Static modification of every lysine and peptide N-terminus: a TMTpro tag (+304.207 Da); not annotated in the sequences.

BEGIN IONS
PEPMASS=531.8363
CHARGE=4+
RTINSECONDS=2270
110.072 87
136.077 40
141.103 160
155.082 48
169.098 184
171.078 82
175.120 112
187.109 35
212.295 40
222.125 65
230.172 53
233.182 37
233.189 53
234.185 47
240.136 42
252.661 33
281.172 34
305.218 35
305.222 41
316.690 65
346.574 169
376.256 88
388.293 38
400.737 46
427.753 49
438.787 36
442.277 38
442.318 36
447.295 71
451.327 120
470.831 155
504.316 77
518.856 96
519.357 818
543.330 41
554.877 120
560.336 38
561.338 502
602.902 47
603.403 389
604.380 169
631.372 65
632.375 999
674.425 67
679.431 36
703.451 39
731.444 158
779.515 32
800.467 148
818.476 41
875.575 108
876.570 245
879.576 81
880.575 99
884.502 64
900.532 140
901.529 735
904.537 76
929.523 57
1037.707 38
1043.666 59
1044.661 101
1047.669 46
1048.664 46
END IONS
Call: AAGGAVSTPAPGKK
Certainty: 0.99
Mods: only the fixed ones | Mass error: +13.0 ppm | Bonds covered: 13 of 13 | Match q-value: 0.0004 | Protein match: Nucleolar and coiled-body phosphoprotein 1 (Nolc1, E9Q5C9) | Position in protein: 497-510 | Measured neutral mass: 2123.316 Da
Annotation: b5 at 632.38 | y4^2 at 519.36 | b4 at 561.34 | y6^2 at 603.40 | PA internal at 169.10 | y4^3 at 346.57 | a5 at 604.38 | PA-CO internal at 141.10 | b6 at 731.44 | y3^2 at 470.83 | b7-H2O at 800.47 | y1 at 451.33 | y5^2 at 554.88 | b1 at 376.26 | b3 at 504.32 | b2 at 447.30 | PG internal at 155.08 | b4-H2O at 543.33 | b7 at 818.48 | a6 at 703.45 | y4 at 1037.71 | y2^2 at 442.32 | VS internal at 187.11 | whole tag at 305.22

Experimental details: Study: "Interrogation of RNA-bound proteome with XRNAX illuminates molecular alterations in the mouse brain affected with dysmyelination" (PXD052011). The sample originates from Mus musculus. Experimental condition: material: whole brain. Digest: trypsin. Fragmentation: HCD; instrument: Q Exactive HF-X.